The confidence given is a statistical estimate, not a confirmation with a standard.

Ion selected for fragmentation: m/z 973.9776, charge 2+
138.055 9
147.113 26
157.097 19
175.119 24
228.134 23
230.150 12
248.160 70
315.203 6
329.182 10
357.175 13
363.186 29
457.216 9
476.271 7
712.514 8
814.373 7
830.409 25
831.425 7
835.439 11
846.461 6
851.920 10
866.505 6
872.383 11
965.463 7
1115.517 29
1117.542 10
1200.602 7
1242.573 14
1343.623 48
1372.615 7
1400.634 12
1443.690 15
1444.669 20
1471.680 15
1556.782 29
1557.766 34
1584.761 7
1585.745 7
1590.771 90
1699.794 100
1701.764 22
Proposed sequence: VGAEPYGRPGEETGAIDTK
Confidence: 0.99
Formula: C83H131N23O31
Monoisotopic mass: 1945.9381 Da
Share of listed intensity explained: 67%
Backbone bonds with an ion: 11 of 18
Protein: Striatin, putative (A0A3Q0KRZ7)
Protein positions: 15-33
Organism: Schistosoma mansoni
Neutral mass: 1945.941 Da
Stretches of unproven order: V1-G2, P5-R8, P9-E12
Labelled peaks: 1699.794 -> b17, 1590.771 -> y15, 248.160 -> y2, 1343.623 -> b13, 363.186 -> y3, 147.113 -> y1, 830.409 -> b8, 228.134 -> b3, 157.097 -> b2, 1443.690 -> a15, 1471.680 -> b15, 1242.573 -> b12, 357.175 -> b4, 230.150 -> y2-H2O, 1400.634 -> b14, 329.182 -> a4, 1117.542 -> y11, 965.463 -> precursor-NH3++, 1584.761 -> b16, 476.271 -> y4

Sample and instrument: Source species: Schistosoma mansoni. Sample conditions: material: male head; time: adult, 45 days after mouse infection; sex: male. The digestion used trypsin.